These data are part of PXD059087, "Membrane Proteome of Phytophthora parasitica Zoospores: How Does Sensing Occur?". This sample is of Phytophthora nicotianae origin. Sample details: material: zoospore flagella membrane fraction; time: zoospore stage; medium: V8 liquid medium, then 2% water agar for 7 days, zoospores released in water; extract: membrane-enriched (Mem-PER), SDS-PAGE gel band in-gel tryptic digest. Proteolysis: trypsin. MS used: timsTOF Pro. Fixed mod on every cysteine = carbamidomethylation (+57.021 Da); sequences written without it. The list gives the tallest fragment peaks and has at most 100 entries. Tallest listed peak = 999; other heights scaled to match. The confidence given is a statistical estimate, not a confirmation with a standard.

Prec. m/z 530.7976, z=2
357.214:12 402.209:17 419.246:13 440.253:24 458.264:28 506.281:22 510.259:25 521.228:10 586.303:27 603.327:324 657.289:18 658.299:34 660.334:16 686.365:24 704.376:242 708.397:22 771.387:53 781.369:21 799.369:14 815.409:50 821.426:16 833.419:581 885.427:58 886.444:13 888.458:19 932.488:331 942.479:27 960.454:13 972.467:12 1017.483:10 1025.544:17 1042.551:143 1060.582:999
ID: KVETPSPFR (firm)
Modifications: none
Formula: C48H77N13O14
Calculated mass: 1059.5713 Da
Bond coverage: 5 of 8
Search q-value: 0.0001
Annotated peaks: [(1060.582, "precursor"), (833.419, "y7"), (932.488, "y8"), (603.327, "y5"), (704.376, "y6"), (815.409, "y7-H2O"), (458.264, "b4"), (586.303, "y5-NH3"), (440.253, "b4-H2O"), (686.365, "y6-H2O"), (419.246, "y3"), (357.214, "b3")]